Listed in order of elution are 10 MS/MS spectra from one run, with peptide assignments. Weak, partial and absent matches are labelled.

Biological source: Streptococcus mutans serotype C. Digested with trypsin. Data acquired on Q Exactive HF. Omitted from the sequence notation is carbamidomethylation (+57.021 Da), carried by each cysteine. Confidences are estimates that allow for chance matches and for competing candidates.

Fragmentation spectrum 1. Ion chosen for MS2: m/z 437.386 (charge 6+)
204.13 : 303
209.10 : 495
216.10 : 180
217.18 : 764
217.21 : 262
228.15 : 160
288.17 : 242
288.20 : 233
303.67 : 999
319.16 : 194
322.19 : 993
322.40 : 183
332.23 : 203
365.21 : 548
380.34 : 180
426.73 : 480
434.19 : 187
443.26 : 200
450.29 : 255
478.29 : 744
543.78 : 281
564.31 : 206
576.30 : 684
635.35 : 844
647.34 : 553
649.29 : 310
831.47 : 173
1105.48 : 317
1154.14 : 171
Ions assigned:
mz,ion
204.13,y2
332.23,y3
576.30,y5
647.34,y6
322.19,b3
649.29,b6
443.26,y4-18
Putative IDs:
#1 IAHPDDVKSHYYFAINTADEKGK, 90%
Matched intensity: 29% | Neutral mass: 2618.272 Da
Looks chimeric with: ARHIPVAFELR [z=3] - b2 228.15, y2 288.20, b3 365.21, b4 478.29, y4 564.31, y5 635.35, y7 831.47

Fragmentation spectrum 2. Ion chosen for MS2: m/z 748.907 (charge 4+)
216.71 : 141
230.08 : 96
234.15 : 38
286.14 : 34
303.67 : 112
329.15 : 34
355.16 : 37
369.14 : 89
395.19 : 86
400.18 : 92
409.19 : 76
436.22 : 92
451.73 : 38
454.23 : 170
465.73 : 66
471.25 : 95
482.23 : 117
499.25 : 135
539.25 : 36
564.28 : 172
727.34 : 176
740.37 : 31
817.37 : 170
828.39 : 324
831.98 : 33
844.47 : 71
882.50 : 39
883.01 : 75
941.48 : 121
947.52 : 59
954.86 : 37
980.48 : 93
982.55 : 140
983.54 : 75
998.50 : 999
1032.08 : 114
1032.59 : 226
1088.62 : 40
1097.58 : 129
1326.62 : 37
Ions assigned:
mz,ion
234.15,y2
831.98,y16^2
882.50,y17^2
982.55,y19^2
1032.08,y20^2
1088.62,y21^2
817.37,b7
409.19,b7^2
465.73,b8^2
400.18,b7-18^2
1032.59,y20^2 M+1
Putative IDs:
#1 MASKDFHIVAETGIHARPATLLVQTASK, 60%
#2 none of these, 40%
Neutral mass: 2991.599 Da
Looks chimeric with: GLDNVGLTYGAGTMK [z=2] - b3 286.14, y4 436.22, b5 499.25, y6 564.28, y7 727.34, y8 828.39, y9 941.48, y10 998.50

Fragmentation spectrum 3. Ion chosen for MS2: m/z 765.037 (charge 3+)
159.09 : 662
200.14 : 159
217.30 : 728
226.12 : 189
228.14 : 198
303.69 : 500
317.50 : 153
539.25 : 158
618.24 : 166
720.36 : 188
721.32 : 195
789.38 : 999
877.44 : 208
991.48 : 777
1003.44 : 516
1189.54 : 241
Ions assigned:
mz,ion
539.25,y4
877.44,y7
991.48,y8
1003.44,b11
1189.54,b12
226.12,internal PQ
159.09,immonium W
Putative IDs:
#1 KGTGPGAEM[+15.9949]TGWLNLPQNYDK, 90%
Matched intensity: 46% | Neutral mass: 2292.089 Da

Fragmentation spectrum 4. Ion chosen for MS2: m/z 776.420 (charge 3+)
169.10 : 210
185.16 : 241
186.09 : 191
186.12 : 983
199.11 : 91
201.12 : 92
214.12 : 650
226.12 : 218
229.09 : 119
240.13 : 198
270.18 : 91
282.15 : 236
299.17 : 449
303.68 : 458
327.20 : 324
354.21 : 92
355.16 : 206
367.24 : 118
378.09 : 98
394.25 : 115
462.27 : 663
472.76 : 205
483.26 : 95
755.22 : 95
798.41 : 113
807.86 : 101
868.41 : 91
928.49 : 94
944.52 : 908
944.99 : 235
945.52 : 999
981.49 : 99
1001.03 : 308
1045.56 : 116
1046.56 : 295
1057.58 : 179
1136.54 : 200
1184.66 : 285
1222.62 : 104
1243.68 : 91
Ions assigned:
mz,ion
868.41,y7
981.49,y8
1222.62,y10
1001.03,y17^2
1057.58,y18^2
214.12,b2
327.20,b3
186.12,a2
Putative IDs:
#1 NVILAIESHKQLLEDNSYLK, 90%
Matched intensity: 26% | Neutral mass: 2326.238 Da

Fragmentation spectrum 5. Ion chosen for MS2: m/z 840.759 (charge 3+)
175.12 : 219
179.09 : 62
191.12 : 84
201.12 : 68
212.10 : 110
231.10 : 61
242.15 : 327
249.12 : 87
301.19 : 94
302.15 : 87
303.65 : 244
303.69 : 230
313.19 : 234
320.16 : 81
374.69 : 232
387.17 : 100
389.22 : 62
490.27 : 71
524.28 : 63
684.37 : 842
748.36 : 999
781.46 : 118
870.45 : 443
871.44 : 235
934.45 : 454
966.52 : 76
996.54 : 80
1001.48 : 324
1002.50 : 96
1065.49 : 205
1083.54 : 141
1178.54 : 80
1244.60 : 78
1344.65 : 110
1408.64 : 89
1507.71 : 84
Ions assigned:
mz,ion
175.12,y1
748.36,y6
374.69,y6^2
934.45,y7
1065.49,y8
1408.64,y11
1507.71,y12
242.15,b3
389.22,b4
490.27,b5
684.37,y6-64
870.45,y7-64
1001.48,y8-64
1344.65,y11-64
302.15,internal AFT-18
313.19,internal PSK
320.16,internal AFT
524.28,internal PNPSK
Putative IDs:
#1 AVAFTPNPSKVTELMWPM[+15.9949]TVER, 90%
Matched intensity: 71% | Neutral mass: 2519.255 Da

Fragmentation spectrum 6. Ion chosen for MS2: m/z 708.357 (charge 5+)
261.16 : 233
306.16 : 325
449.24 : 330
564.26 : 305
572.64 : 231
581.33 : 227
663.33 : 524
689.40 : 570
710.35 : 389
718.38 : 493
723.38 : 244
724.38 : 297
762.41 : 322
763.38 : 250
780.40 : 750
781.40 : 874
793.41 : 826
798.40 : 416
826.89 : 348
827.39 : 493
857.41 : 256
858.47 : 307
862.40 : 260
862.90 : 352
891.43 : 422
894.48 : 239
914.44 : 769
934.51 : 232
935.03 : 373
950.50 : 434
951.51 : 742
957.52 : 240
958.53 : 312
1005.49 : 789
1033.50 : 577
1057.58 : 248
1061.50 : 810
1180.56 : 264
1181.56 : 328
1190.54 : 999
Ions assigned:
mz,ion
449.24,y3
564.26,y4
663.33,y5
762.41,y6
891.43,y7
858.47,y14^2
572.64,y14^3
951.51,y16^2
1033.50,b9
1180.56,b10
793.41,y13-17^2
1181.56,b10 M+1
Putative IDs:
#1 [-17.0265]-QVILTDHNEFQQSIADIREVEVVEVVDHHR, 90%
Matched intensity: 30% | Neutral mass: 3536.749 Da
Looks chimeric with: ILEFGFYDLSGR [z=2] - y6 710.35, y7 857.41, y8 914.44, y9 1061.50, y10 1190.54

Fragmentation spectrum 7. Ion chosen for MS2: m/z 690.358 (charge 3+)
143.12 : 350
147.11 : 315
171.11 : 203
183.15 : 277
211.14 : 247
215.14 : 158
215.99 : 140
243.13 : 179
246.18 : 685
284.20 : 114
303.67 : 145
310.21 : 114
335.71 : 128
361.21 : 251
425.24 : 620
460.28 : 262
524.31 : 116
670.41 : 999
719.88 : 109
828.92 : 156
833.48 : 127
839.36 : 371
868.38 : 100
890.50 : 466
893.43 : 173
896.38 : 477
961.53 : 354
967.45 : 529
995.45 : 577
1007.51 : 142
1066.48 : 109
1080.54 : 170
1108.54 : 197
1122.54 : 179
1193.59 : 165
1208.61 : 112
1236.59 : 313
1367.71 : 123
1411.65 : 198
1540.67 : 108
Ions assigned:
mz,ion
1108.54,y9
828.92,y14^2
171.11,b2
961.53,b9
143.12,a2
Putative IDs:
#1 AVKNRFGSTNEIGIFEMR, 30%
#2 none of these, 70%
Neutral mass: 2068.052 Da

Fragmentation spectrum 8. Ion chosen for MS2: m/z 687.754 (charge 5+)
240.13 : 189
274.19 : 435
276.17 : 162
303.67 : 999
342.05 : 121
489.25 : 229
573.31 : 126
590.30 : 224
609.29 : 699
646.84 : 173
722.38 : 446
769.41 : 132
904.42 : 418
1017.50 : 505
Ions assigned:
mz,ion
489.25,y3
590.30,y4
904.42,y7
1017.50,y8
573.31,y9^2
646.84,y10^2
240.13,b2-18
Putative IDs:
#1 EKPPVDVEEVKDYLEQMLFKIENATWQR, 60%
#2 none of these, 40%
Neutral mass: 3433.734 Da

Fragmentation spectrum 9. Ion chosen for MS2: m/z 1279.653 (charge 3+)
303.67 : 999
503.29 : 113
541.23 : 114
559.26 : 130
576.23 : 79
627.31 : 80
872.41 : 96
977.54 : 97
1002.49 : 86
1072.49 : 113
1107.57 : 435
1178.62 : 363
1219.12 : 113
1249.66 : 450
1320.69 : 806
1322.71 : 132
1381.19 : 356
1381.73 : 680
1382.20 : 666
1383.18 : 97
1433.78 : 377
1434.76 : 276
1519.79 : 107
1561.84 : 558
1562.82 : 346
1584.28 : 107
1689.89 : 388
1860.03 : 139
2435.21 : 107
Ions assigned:
mz,ion
503.29,y5
1107.57,y11
1178.62,y12
1249.66,y13
1320.69,y14
1433.78,y15
1561.84,y16
1860.03,y19
2435.21,y24
1381.19,y28^2
559.26,b5
872.41,b8
541.23,b5-18
576.23,internal PDSFE
Putative IDs:
#1 WGISDIEAGFPAASPDSFEAVKQIAAAMTTTAVSGLAR, 90%
Matched intensity: 49% | Neutral mass: 3835.937 Da

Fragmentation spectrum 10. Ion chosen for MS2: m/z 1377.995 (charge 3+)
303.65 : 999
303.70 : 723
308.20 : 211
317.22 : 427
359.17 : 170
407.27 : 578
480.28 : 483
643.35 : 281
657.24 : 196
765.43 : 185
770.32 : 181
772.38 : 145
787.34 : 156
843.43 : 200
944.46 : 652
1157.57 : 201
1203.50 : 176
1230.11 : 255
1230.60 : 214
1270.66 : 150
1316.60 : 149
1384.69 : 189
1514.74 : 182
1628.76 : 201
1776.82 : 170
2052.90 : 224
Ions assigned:
mz,ion
317.22,y3
480.28,y4
643.35,y5
772.38,y6
843.43,y7
944.46,y8
1157.57,y10
1270.66,y11
1384.69,y12
1628.76,y14
787.34,b7
1203.50,b11
1316.60,b12
657.24,b6-17
770.32,b7-17
308.20,internal PPL
359.17,internal PNF
407.27,internal PPLV
Putative IDs:
#1 QLSDDDIMGVEIPNFPPLVFEFDENLNVTAEYYLGK, 90%
Matched intensity: 62% | Neutral mass: 4130.963 Da